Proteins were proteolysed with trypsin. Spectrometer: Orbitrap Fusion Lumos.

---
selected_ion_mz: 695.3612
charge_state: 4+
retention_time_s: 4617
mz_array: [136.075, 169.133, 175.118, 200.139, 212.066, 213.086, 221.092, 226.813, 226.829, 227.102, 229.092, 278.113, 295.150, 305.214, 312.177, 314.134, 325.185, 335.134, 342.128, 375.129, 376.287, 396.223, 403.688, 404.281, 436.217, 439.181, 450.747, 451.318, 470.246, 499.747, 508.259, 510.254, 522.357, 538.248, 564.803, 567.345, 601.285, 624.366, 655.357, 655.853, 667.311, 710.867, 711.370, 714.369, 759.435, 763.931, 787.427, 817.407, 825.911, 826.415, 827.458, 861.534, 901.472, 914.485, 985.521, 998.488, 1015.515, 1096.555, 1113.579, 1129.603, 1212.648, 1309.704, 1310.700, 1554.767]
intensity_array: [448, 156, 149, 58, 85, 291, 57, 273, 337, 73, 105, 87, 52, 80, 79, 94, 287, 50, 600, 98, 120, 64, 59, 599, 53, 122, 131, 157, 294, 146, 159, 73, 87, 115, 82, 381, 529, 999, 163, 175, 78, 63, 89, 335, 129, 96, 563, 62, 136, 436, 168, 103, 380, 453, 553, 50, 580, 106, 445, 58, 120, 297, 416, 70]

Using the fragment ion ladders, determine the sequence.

The uncharged mass of the precursor at m/z 695.3612 (4+) is 2777.416 Da.

With water plus a proton (19.018) as the starting point, the y ladder from the C-terminus reads:
y1 175.118: +156.100 = R
y2 312.177: +137.059 = H
y4 470.246: +158.069 = tentatively A + S, or G + T, order unknown
y5 601.285: +131.039 = M
y6 714.369: +113.084 = L/I
y7 827.458: +113.089 = L/I
y8 914.485: +87.027 = S
y9 985.521: +71.036 = A
y10 1113.579: +128.058 = Q
y11 1212.648: +99.069 = V
y12 1309.704: +97.056 = P
Delta (MH+ - last y): 1468.72 = a gap that this step does not resolve

b ladder, read from the N-terminal end, beginning with a proton (1.007):
b1 404.281: +403.274 = V with the terminal +304.21
b2 567.345: +163.064 = Y
b3 624.366: +57.021 = G
b4 787.427: +163.061 = Y
b5 901.472: +114.045 = N
b6 1015.515: +114.043 = N

Given the precursor mass, the b ion at 1015.515 and the y ion at 1309.704 break bonds that are 454.21 apart: a gap that this step does not resolve

The steps fix [TMTpro]-VYGYNN[454.21 Da]PVQASLLM[158.069 Da]HR, where a mass stands for residues that they leave open. L stands for leucine or isoleucine, which have the same mass.

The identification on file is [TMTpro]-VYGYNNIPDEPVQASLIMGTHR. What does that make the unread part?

454.21 Da is IPDE, whose residues add up to 454.206.
158.069 Da is GT, whose residues add up to 158.069.
Whole peptide: calculated 2777.413 Da, measured 2777.416.

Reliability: firm, 99%
Assigned peaks: 624.366 [b3], 342.128 [internal-PDE], 404.281 [b1], 1015.515 [b6], 787.427 [b4], 985.521 [y9], 601.285 [y5], 914.485 [y8], 136.075 [imm. Y], 1113.579 [y10], 1310.700 [y12 isotope], 567.345 [b2], 901.472 [b5], 714.369 [y6], 1309.704 [y12], 470.246 [y4], 213.086 [internal-PD], 325.185 [internal-NIP], 655.853 [y12^2+ isotope], 827.458 [y7], 655.357 [y12^2+], 175.118 [y1], 825.911 [y15^2+], 759.435 [a4], 439.181 [internal-PDEP], 376.287 [a1], 1212.648 [y11], 538.248 [internal-PDEPV], 1096.555 [y10-NH3], 229.092 [internal-NN], 711.370 [y13-H2O^2+ isotope], 278.113 [internal-YN], 305.214 [tag ion], 312.177 [y2], 227.102 [internal-EP], 396.223 [internal-PVQA], 710.867 [y13-H2O^2+], 817.407 [y15-NH3^2+], 221.092 [internal-YG], 295.150 [y2-NH3], 335.134 [internal-GYN], 998.488 [b6-NH3]